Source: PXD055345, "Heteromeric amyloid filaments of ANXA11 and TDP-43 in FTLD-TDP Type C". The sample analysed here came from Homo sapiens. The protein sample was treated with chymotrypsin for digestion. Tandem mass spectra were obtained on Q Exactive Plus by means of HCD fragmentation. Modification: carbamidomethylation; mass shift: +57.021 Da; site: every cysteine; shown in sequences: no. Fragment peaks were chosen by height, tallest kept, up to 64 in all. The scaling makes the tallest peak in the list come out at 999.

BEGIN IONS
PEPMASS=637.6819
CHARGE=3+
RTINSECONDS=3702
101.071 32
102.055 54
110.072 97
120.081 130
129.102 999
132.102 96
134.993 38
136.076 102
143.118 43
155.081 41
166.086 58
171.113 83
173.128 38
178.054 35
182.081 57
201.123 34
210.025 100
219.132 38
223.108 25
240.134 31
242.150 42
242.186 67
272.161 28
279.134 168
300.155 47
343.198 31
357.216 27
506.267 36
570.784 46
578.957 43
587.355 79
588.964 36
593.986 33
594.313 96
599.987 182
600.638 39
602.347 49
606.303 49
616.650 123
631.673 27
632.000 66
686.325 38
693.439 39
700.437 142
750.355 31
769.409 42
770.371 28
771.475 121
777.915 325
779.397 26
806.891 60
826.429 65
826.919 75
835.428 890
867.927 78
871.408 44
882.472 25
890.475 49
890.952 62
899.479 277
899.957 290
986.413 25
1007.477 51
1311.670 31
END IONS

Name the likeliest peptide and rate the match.
1. IKN[Deamidated]SRPEANEALERGLL (99%)

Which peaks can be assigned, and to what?
835.428 y15++ | 777.915 y14++ | 899.479 y16++ | 599.987 y16+++ | 700.437 y6+ | 771.475 y7+ | 132.102 y1+ | 171.113 internal GL | 587.355 y5+ | 826.919 y15-NH3++ | 242.186 b2+ | 632.000 prec-NH3+++ | 826.429 b7+ | 890.952 y16-NH3++ | 102.055 immonium E | 606.303 b11++ | 890.475 b16++ | 570.784 b10++ | 143.118 internal GL-CO | 769.409 y14-NH3++ | 506.267 b9++ | 1311.670 y12+ | 631.673 prec-H2O+++ | 357.216 b3+